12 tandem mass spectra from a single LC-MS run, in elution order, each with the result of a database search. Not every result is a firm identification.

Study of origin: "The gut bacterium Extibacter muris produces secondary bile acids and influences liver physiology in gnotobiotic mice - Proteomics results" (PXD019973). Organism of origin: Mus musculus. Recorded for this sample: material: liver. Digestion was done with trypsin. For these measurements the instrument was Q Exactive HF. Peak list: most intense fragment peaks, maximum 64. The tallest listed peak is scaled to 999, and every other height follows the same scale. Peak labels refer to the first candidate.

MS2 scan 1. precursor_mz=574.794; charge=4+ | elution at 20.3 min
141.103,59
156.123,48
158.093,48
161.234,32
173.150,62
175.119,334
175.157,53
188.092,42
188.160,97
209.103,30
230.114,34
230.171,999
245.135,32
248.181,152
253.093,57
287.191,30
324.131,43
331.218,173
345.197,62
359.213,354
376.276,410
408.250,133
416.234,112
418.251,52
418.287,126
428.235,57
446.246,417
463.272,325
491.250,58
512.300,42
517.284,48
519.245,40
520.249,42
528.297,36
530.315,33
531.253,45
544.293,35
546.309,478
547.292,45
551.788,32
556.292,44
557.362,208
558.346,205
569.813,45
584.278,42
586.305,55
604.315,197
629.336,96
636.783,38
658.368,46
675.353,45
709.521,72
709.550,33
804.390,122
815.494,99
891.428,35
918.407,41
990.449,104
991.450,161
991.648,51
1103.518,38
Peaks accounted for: 230.171 = whole tag; 175.119 = y1; 604.315 = b4; 408.250 = y5++; 804.390 = b6; 416.234 = b2; 815.494 = y5; 629.336 = y9-H2O++; 586.305 = b4-H2O; 158.093 = y1-NH3; 517.284 = b3; 675.353 = b5; 569.813 = y8++; 324.131 = int. HDA; 512.300 = y7++; 636.783 = b10++; 891.428 = b7; 287.191 = b1
Possible identities:
1. (tmt)-GETSAESEHDAHPAK(tmt)DR via the M+1 peak | confident
Molecular formula: C89[13C]8H153N27[15N]2O35 | Taxon: Mus musculus | Precursor neutral mass: 2295.147 Da (M+1 peak) | Order not fixed by the main ion series: E8-H9, A11-H12, P13-D16

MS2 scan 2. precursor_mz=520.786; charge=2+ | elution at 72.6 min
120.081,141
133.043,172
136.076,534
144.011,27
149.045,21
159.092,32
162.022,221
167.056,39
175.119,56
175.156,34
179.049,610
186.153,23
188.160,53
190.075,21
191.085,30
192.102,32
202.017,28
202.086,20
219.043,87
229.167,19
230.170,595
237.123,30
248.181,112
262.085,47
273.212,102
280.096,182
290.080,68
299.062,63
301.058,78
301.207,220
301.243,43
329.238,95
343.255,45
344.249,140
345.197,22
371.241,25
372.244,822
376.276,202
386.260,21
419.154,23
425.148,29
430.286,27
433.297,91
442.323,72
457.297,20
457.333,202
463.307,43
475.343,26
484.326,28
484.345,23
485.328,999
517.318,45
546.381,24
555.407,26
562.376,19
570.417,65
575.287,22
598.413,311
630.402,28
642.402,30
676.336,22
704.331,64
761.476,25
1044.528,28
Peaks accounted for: 485.328 = b3; 372.244 = b2; 179.049 = y1; 230.170 = whole tag; 136.076 = imm(Y); 598.413 = b4; 301.207 = b1; 457.333 = a3; 280.096 = y2; 133.043 = imm(C(cam)); 344.249 = a2; 273.212 = a1; 570.417 = a4; 262.085 = y2-H2O; 425.148 = y3-H2O; 761.476 = b5
Possible identities:
1. (tmt)-AALIYTC(cam) | confident
Molecular formula: C44[13C]4H78N9[15N]O13S | Taxon: Mus musculus | Precursor neutral mass: 1039.557 Da | Order not fixed by the main ion series: none

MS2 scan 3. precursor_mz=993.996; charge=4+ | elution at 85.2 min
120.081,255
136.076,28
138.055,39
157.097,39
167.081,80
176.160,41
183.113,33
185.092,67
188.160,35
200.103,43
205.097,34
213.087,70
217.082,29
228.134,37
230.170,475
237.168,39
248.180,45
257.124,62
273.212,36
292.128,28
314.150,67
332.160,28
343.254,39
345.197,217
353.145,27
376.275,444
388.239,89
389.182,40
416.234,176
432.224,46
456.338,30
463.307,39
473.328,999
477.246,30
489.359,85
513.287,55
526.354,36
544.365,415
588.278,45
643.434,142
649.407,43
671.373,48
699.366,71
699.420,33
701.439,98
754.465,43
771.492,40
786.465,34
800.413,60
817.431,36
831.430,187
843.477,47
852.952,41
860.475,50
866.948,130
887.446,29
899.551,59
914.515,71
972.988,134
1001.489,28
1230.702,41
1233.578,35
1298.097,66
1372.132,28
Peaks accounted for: 473.328 = y2; 230.170 = whole tag; 376.275 = y1; 544.365 = y3; 120.081 = imm(F); 345.197 = b1; 831.430 = b11++; 416.234 = b2; 643.434 = y4; 972.988 = b14++; 866.948 = b12++; 388.239 = a2; 167.081 = int. PS-H2O; 699.366 = b4; 213.087 = int. PD; 185.092 = int. PS; 314.150 = int. FPS-H2O; 1298.097 = b20++; 257.124 = int. GAQ; 800.413 = b5; 899.551 = y7; 513.287 = b3; 671.373 = a4; 588.278 = int. PSFGAQ; 200.103 = int. AQ; 754.465 = y5-NH3; 1230.702 = y10; 771.492 = y5; 389.182 = int. PSFG; 157.097 = int. PS-CO; 237.168 = y2++; 228.134 = int. QV; 526.354 = y3-H2O; 1233.578 = b19++; 205.097 = int. FG; 887.446 = b6; 217.082 = int. SE; 1001.489 = b7; 332.160 = int. FPS; 292.128 = int. SFG
Possible identities:
1. (tmt)-DAPWTSNSSEK(tmt)APDMSSSEEFPSFGAQVAPK(tmt) via the M+1 peak | confident
Molecular formula: C166[13C]12H270N39[15N]3O58S | Taxon: Mus musculus | Precursor neutral mass: 3971.955 Da (M+1 peak) | Order not fixed by the main ion series: S8-K11, P13-D14, M15-E19, P22-F24, G25-A26

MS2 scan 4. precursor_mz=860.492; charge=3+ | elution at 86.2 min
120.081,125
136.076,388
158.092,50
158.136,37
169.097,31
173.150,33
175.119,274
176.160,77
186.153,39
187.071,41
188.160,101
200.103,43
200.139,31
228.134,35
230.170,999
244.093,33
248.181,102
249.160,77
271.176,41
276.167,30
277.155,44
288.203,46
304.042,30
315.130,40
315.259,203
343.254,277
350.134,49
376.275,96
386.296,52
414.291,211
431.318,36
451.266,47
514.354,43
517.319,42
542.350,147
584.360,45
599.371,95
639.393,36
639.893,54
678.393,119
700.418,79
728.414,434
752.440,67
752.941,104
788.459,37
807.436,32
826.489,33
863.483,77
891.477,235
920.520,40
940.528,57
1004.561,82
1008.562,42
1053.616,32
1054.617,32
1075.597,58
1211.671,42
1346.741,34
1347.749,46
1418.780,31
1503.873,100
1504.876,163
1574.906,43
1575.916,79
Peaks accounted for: 230.170 = whole tag; 728.414 = b5; 136.076 = imm(Y); 343.254 = b1; 175.119 = y1; 891.477 = b6; 414.291 = b2; 315.259 = a1; 1504.876 = y10 isotope; 542.350 = b3; 678.393 = y5; 752.941 = y10++ isotope; 1503.873 = y10; 599.371 = b4; 1004.561 = b7; 700.418 = a5; 1575.916 = y11 isotope; 249.160 = int. YI-CO; 863.483 = a6; 752.440 = y10++; 1075.597 = b8; 940.528 = int. PEK(tmt)IEN; 639.893 = y8++ isotope; 386.296 = a2; 158.092 = y1-NH3; 350.134 = int. GEY; 451.266 = y3; 288.203 = y2; 584.360 = int. PEK(tmt); 277.155 = int. YI; 1574.906 = y11; 200.103 = int. AQ; 514.354 = a3; 271.176 = y2-NH3; 187.071 = int. GE; 315.130 = int. QGE; 920.520 = y7; 639.393 = y8++; 228.134 = int. NI; 244.093 = int. EN; 826.489 = int. PEK(tmt)IE; 807.436 = y6; 200.139 = int. NI-CO; 169.097 = int. AP
Possible identities:
1. (tmt)-LAQGEYIAPEK(tmt)IENIYLR via the M+1 peak | fairly confident
Molecular formula: C113[13C]8H194N26[15N]2O33 | Taxon: Mus musculus | Precursor neutral mass: 2578.454 Da (M+1 peak) | Order not fixed by the main ion series: P9-E10, N14-I15

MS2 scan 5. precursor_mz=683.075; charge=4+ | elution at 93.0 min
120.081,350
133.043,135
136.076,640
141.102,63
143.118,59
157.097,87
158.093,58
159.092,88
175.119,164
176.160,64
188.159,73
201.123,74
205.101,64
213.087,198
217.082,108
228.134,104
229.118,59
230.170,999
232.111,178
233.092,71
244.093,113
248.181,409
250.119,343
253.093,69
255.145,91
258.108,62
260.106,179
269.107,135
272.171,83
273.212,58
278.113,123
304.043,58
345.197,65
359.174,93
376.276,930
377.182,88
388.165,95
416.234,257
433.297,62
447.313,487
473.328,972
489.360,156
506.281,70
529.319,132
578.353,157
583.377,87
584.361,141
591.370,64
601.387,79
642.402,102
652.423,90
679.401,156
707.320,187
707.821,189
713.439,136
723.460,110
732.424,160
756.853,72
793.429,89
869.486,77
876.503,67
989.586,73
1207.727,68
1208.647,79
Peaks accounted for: 230.170 = whole tag; 473.328 = y2; 376.276 = y1; 136.076 = imm(Y); 250.119 = a2; 260.106 = b2-H2O; 732.424 = y4; 584.361 = y3-NH3; 133.043 = imm(C(cam)); 278.113 = b2; 388.165 = int. C(cam)VQ; 359.174 = b3-H2O; 377.182 = b3; 583.377 = y3-H2O; 601.387 = y3; 869.486 = y5
Possible identities:
1. NYVDQYSEVC(cam)VQMLMHMQPK(tmt) | fairly confident
Molecular formula: C115[13C]4H186N29[15N]O35S4 | Taxon: Mus musculus | Precursor neutral mass: 2728.271 Da | Order not fixed by the main ion series: N1-Y2, D4-M15

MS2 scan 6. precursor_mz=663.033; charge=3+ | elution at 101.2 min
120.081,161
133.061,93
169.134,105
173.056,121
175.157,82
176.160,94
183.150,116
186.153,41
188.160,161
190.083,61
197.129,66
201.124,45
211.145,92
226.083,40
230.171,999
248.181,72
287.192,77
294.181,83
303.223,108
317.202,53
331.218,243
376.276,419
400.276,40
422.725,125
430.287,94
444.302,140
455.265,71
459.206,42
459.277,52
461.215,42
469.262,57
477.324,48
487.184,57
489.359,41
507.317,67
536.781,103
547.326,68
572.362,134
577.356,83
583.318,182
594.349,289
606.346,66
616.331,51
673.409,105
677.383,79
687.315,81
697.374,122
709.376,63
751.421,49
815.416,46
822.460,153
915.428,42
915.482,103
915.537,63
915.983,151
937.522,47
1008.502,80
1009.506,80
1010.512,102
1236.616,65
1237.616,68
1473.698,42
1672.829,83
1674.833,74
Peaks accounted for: 230.171 = whole tag; 376.276 = y1; 594.349 = y3; 331.218 = b1; 822.460 = y5; 444.302 = b2; 572.362 = b3; 303.223 = a1; 673.409 = b4; 536.781 = y7++; 507.317 = y2; 709.376 = y4; 915.537 = b6
Possible identities:
1. (tmt)-TLQTLEIDLDSMK(tmt) plus a sodium ion in place of a proton (+21.982 Da), site not determined | fairly confident
Taxon: Mus musculus | Precursor neutral mass: 1986.077 Da

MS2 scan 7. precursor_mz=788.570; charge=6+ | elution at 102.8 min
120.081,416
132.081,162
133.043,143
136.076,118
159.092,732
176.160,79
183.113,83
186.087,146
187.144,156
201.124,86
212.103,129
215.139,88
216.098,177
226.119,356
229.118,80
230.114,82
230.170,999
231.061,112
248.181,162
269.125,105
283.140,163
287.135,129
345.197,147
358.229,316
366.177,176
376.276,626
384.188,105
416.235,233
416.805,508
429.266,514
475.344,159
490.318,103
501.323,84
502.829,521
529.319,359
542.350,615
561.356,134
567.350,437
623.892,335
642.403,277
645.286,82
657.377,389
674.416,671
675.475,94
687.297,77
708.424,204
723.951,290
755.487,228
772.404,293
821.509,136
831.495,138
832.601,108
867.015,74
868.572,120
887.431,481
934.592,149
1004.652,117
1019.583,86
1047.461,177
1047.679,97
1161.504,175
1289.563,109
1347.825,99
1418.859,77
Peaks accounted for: 230.170 = whole tag; 159.092 = imm(W); 674.416 = y8++; 376.276 = y1; 542.350 = b3; 502.829 = y5++; 429.266 = b2; 416.805 = y3++; 887.431 = b6; 567.350 = y6++; 120.081 = imm(F); 657.377 = b4; 226.119 = int. PQ; 623.892 = y7++; 358.229 = b1; 772.404 = b5; 723.951 = y9++; 216.098 = int. SQ; 1047.461 = b7; 1161.504 = b8; 283.140 = int. PQG; 475.344 = y2; 187.144 = int. TL-CO; 186.087 = int. GQ; 133.043 = imm(C(cam)); 831.495 = y11++; 212.103 = int. QT-H2O; 287.135 = int. QTG; 1004.652 = y5; 231.061 = int. DD; 1289.563 = b9; 832.601 = y3; 384.188 = int. PQGT; 269.125 = int. QTG-H2O; 1347.825 = y8; 215.139 = int. TL; 1019.583 = y15++; 201.124 = int. VT; 183.113 = int. VT-H2O; 230.114 = int. QT; 229.118 = int. ID; 867.015 = y12++
Possible identities:
1. (tmt)-QAIDDDC(cam)NQTGQMTAGLLDWPQGTFASQVTLEGDK(tmt)VK(tmt) via the M+1 peak | fairly confident
Molecular formula: C195[13C]12H329N50[15N]3O68S2 | Precursor neutral mass: 4725.376 Da (M+1 peak) | Order not fixed by the main ion series: T10-Q22, G23-F25, S27-Q28, G33-D34

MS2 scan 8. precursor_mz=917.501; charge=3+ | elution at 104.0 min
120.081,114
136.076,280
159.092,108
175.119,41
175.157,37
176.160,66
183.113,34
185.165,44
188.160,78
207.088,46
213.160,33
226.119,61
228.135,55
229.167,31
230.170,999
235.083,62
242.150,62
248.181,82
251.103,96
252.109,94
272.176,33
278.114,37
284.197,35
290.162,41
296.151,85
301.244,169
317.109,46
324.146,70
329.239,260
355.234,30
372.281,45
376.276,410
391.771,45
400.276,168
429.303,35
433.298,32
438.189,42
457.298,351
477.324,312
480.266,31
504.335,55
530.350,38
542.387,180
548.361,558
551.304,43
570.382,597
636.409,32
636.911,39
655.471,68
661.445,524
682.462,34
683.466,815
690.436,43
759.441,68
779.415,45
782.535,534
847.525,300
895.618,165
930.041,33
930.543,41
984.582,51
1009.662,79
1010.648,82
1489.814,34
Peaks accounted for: 230.170 = whole tag; 683.466 = b5; 570.382 = b4; 548.361 = y3; 782.535 = b6; 661.445 = y4; 376.276 = y1; 457.298 = b3; 477.324 = y2; 847.525 = y5; 136.076 = imm(Y); 329.239 = b1; 542.387 = a4; 301.244 = a1; 400.276 = b2; 895.618 = b7; 159.092 = imm(W); 251.103 = int. YS; 252.109 = int. NH; 296.151 = int. HW-CO; 1009.662 = b8; 324.146 = int. HW; 655.471 = a5; 242.150 = int. AGL; 228.135 = int. LN; 984.582 = y6; 372.281 = a2; 185.165 = int. LV-CO; 438.189 = int. NHW; 530.350 = y3-H2O; 278.114 = int. NY; 429.303 = a3; 284.197 = int. GLL; 1489.814 = b12; 213.160 = int. LV; 355.234 = int. AGLL
Possible identities:
1. (tmt)-VAGLLVLNYSN(deam)DYNHWLATK(tmt) | tentative
2. (tmt)-VAGLLVLN(deam)YSNDYNHWLATK(tmt) | doubtful
3. (tmt)-VAGLLVLNYSNDYN(deam)HWLATK(tmt) | doubtful
Same sequence; the site is what is uncertain.
Taxon: Mus musculus | Precursor neutral mass: 2749.481 Da

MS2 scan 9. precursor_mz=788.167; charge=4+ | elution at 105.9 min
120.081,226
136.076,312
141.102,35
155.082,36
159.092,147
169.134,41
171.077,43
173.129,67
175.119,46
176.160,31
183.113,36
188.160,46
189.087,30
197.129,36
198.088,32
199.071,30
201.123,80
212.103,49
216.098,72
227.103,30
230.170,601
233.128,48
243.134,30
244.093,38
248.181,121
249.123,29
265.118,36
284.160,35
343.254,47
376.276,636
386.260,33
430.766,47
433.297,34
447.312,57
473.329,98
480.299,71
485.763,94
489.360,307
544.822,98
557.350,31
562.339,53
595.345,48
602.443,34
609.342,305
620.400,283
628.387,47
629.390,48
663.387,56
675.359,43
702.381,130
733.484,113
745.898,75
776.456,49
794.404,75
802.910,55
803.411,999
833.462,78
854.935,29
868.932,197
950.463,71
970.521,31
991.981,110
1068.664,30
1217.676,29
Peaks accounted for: 803.411 = b10++; 376.276 = y1; 230.170 = whole tag; 136.076 = imm(Y); 489.360 = y2; 609.342 = b7++; 620.400 = y3; 868.932 = b11++; 159.092 = imm(W); 702.381 = b8++; 733.484 = y4; 991.981 = b13-H2O++; 544.822 = b6++; 201.123 = int. TV; 745.898 = b9++; 794.404 = b10-H2O++; 216.098 = int. SQ; 950.463 = b12++; 480.299 = b5++; 173.129 = int. TV-CO; 430.766 = b4++; 171.077 = int. TS-H2O; 265.118 = int. YT; 183.113 = int. TV-H2O; 198.088 = int. SQ-H2O; 189.087 = int. TS; 1217.676 = b7
Possible identities:
1. (tmt)-GK(tmt)SEVEEWSDMYTVTSQLMLK(tmt) via the M+1 peak | fairly confident
Molecular formula: C131[13C]12H229N28[15N]3O43S2 | Taxon: Mus musculus | Precursor neutral mass: 3148.639 Da (M+1 peak) | Order not fixed by the main ion series: G1-E4, T13-Q17

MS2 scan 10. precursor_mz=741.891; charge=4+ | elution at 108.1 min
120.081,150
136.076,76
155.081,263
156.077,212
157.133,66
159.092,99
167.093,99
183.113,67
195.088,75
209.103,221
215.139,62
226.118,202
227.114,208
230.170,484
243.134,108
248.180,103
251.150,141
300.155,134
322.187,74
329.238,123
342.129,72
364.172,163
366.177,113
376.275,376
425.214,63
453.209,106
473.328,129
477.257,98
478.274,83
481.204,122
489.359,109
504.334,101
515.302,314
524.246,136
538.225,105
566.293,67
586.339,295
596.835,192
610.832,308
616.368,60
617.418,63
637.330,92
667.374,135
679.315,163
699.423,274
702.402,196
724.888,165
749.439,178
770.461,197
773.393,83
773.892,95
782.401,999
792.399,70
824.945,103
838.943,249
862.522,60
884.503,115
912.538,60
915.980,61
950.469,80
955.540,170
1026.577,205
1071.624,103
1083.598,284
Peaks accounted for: 782.401 = b14++; 230.170 = whole tag; 515.302 = b3; 610.832 = b11++; 586.339 = b4; 1083.598 = b10; 699.423 = b5; 155.081 = int. PG; 838.943 = b15++; 209.103 = y2-H2O; 156.077 = y1; 227.114 = y2; 1026.577 = b9; 226.118 = int. PGA; 770.461 = b6; 955.540 = b8; 724.888 = b13++; 364.172 = y3; 679.315 = y6; 251.150 = int. HL; 667.374 = b12++; 300.155 = int. DAL; 329.238 = b1; 481.204 = int. HLDD; 884.503 = b7; 366.177 = int. HLD; 453.209 = int. SDLH; 167.093 = int. GH-CO; 477.257 = y4; 773.892 = b14-NH3++; 773.393 = b14-H2O++; 950.469 = y9; 195.088 = int. GH; 322.187 = int. LHA; 792.399 = y7; 915.980 = b17++
Possible identities:
1. (tmt)-VADALANAAGHLDDLPGALSALSDLHAH | confident
Molecular formula: C126[13C]4H207N36[15N]O42 | Precursor neutral mass: 2963.535 Da | Order not fixed by the main ion series: A2-D3, P16-G17, A18-L19, S20-A21, S23-D24

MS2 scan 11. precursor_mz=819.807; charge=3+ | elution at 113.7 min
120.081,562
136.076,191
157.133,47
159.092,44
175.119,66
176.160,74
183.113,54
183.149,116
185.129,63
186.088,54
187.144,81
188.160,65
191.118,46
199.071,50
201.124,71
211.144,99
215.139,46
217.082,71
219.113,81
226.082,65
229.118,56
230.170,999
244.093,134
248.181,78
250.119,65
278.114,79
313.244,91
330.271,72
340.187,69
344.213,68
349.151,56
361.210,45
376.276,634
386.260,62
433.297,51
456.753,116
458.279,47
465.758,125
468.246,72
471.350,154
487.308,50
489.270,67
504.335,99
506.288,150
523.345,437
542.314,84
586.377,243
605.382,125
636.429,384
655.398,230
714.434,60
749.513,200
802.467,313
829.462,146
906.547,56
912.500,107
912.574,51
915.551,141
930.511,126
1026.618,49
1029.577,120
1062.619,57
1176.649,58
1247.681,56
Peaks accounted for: 230.170 = whole tag; 376.276 = y1; 120.081 = imm(F); 523.345 = y2; 636.429 = y3; 586.377 = b3; 749.513 = y4; 136.076 = imm(Y); 471.350 = b2; 506.288 = b7-H2O++; 829.462 = b5; 244.093 = int. DQ; 930.511 = b6; 465.758 = b6++; 1029.577 = b7; 456.753 = b6-H2O++; 912.500 = b6-H2O; 219.113 = int. FA; 278.114 = int. NY; 330.271 = a1; 201.124 = int. TV; 217.082 = int. DT; 250.119 = int. NY-CO; 185.129 = int. AL; 714.434 = b4; 1176.649 = b8; 229.118 = int. LD; 1247.681 = b9; 349.151 = int. ANY; 186.088 = int. AN; 183.113 = int. TV-H2O; 912.574 = y5; 199.071 = int. DT-H2O; 1026.618 = y6; 157.133 = int. AL-CO; 191.118 = int. FA-CO
Possible identities:
1. K(tmt)LDQDTVFALANYILFK(tmt) | confident
Molecular formula: C111[13C]8H187N23[15N]2O30 | Precursor neutral mass: 2456.399 Da | Order not fixed by the main ion series: K1-L2, L10-A11

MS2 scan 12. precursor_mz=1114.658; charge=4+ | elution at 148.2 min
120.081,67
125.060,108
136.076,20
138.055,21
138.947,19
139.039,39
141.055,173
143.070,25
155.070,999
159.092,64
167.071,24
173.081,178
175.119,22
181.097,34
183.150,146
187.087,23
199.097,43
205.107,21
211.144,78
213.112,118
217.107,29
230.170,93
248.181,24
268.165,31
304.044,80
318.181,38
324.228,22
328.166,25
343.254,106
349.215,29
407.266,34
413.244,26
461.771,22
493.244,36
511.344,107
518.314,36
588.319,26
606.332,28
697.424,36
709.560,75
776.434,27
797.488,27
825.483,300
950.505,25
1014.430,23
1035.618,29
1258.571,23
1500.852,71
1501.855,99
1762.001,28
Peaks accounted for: 825.483 = b5; 511.344 = b3; 343.254 = b1; 1501.855 = y14 isotope; 230.170 = whole tag; 1500.852 = y14; 120.081 = imm(F); 159.092 = imm(W); 318.181 = int. GIF; 697.424 = b4; 493.244 = int. PTFF; 268.165 = int. PIG; 1035.618 = b7; 606.332 = int. PTFFI; 797.488 = a5; 950.505 = y8; 324.228 = int. PIL; 175.119 = y1
Possible identities:
1. (tmt)-LPAWQPILTAGTVLPTFFIIGLIFIPIGIGIFVTSNNIR via the M+3 peak | tentative
Precursor neutral mass: 4454.603 Da (M+3 peak)